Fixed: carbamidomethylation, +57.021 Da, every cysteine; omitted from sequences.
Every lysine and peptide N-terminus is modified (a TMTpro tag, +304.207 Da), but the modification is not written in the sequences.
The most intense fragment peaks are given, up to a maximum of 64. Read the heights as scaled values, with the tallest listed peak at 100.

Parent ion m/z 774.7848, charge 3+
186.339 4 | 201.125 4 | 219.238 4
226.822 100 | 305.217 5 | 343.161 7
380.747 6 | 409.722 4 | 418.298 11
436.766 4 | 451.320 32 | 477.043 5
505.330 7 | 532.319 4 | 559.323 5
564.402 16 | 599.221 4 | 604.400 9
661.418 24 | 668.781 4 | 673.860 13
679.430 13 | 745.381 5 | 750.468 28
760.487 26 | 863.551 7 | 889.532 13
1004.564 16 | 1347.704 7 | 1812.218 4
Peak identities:
  451.320 y1
  564.402 y2
  679.430 y3
  750.468 y4
  863.551 y5
  418.298 b1
  505.330 b2
  604.400 b3
  661.418 b4
  760.487 b5
  889.532 b6
  1004.564 b7
  343.161 internal DLN
Candidate: LSVGVEDLNDLIADLK, confident
Formula: C91[13C]14H178N20[15N]4O33
Calculated mass: 2321.3339 Da
Share of listed intensity explained: 53%
Organism: Bdellovibrio bacteriovorus
Neutral mass: 2321.333 Da

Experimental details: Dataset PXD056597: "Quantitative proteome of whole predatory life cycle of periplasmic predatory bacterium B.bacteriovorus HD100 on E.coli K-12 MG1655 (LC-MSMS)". The sample was sourced from Bdellovibrio bacteriovorus HD100. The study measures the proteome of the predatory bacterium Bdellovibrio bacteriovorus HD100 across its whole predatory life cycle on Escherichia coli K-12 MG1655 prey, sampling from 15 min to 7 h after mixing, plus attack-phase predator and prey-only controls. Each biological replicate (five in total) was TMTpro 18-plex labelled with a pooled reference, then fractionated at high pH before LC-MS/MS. Conditions of this sample: strain: HD100 and K-12 MG1655; material: cell pellet; genotype: wild type; medium: Ca/HEPES buffer. The digest was prepared with trypsin. The mass spectrometer used for acquisition was Orbitrap Fusion Lumos.